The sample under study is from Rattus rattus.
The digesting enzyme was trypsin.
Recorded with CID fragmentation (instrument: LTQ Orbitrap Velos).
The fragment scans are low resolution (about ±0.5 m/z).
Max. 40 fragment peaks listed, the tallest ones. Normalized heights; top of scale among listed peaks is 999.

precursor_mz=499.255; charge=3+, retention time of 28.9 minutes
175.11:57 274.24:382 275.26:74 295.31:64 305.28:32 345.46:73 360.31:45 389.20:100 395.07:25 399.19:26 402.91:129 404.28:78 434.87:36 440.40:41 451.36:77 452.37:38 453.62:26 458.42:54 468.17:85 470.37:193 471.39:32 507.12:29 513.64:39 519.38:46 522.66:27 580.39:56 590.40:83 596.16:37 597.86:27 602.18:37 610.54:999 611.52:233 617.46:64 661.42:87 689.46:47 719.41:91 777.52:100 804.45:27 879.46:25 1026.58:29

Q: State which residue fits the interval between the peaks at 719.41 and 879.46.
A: The peaks are 160.05 apart, matching cysteine (C) with carbamidomethylation with residue mass 160.03.

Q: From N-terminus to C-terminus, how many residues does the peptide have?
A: The peptide has 10 residues.

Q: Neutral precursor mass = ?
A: Computed: 1494.743 Da. Method: (m/z − 1.00728) × 3.

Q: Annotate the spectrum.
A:
175.11 y1 +R
274.24 y2 +V
470.37 y4 +PV
617.46 y5 +M(+15.99)
777.52 y6 +C(+57.02)
389.20 y6(2+)
404.28 b1 +(+304.21)-V
519.38 b2 +D
590.40 b3 +A
719.41 b4 +E
879.46 b5 +C(+57.02)
440.40 b5(2+)
1026.58 b6 +M(+15.99)
661.42 b9(2+) +PVV
471.39 y4 isotope

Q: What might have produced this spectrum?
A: {"(+304.21)-VDAEC(+57.02)M(+15.99)PVVR": "99%"}

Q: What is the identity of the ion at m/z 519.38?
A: The ion at m/z 519.38 is b2, corresponding to the first 2 residues (VD), charge 1+.

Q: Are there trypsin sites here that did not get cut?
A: None were missed.